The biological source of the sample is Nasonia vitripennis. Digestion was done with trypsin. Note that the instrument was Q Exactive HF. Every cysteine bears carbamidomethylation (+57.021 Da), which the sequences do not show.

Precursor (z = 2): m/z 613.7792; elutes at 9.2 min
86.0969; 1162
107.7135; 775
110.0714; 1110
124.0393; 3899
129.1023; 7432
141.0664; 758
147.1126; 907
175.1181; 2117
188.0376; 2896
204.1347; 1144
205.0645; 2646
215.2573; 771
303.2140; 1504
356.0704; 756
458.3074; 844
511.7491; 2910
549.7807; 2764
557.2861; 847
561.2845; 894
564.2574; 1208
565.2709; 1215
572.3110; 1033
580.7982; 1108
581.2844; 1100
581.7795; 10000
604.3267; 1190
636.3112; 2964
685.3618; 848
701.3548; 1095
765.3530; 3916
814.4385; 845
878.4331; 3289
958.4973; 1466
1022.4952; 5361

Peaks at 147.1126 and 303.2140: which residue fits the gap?
The gap equals 156.1014 and corresponds to arginine (R), which has a residue mass of 156.1011.

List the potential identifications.
GM[Oxidation]GSIEAM[Oxidation]DRK (almost certain)

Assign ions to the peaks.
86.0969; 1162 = immonium L/I
107.7135; 775 = none
110.0714; 1110 = none
124.0393; 3899 = none
129.1023; 7432 = y1-H2O
141.0664; 758 = b2-CH4SO
147.1126; 907 = y1
175.1181; 2117 = none
188.0376; 2896 = none
204.1347; 1144 = none
205.0645; 2646 = b2
215.2573; 771 = none
303.2140; 1504 = y2
356.0704; 756 = none
458.3074; 844 = none
511.7491; 2910 = y9^2
549.7807; 2764 = none
557.2861; 847 = none
561.2845; 894 = none
564.2574; 1208 = none
565.2709; 1215 = y4
572.3110; 1033 = y5-CH4SO
580.7982; 1108 = none
581.2844; 1100 = none
581.7795; 10000 = p-CH4SO^2
604.3267; 1190 = none
636.3112; 2964 = y5
685.3618; 848 = none
701.3548; 1095 = y6-CH4SO
765.3530; 3916 = y6
814.4385; 845 = y7-CH4SO
878.4331; 3289 = y7
958.4973; 1466 = y9-CH4SO
1022.4952; 5361 = y9

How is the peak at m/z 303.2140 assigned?
m/z 303.2140 is y2: the last 2 residues (RK), charge 1+.